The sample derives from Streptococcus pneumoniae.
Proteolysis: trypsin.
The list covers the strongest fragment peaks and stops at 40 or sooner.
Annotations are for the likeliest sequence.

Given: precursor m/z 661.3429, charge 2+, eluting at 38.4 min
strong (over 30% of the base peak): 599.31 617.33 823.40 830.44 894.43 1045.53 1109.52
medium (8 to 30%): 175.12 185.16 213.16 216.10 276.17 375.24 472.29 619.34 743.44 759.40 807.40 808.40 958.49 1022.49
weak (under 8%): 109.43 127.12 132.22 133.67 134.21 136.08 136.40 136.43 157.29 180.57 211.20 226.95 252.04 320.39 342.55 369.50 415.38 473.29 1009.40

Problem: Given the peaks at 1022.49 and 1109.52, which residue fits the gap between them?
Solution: The step is 87.03; serine (S) has residue mass 87.03 and matches it.

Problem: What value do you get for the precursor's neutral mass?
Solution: Take the m/z, subtract 1.00728, multiply what remains by 2, and you get 1320.671 Da.

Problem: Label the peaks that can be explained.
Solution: y1 (175.12); a2 (185.16); b2 (213.16); y2 (276.17); y5 (619.34); y7-CH4SO (759.40); y7 (823.40); y8-CH4SO (830.44); y8 (894.43); y9-CH4SO (958.49); y9 (1022.49); y10-CH4SO (1045.53); y10 (1109.52)

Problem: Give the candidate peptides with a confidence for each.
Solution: VLSQAGM(ox)TLETR
Reliability: high

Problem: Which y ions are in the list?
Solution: y1, y2, y5, y7, y8, y9 and y10.

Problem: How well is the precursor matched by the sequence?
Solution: With a calculated m/z of 661.3427, the error comes to +0.4 ppm.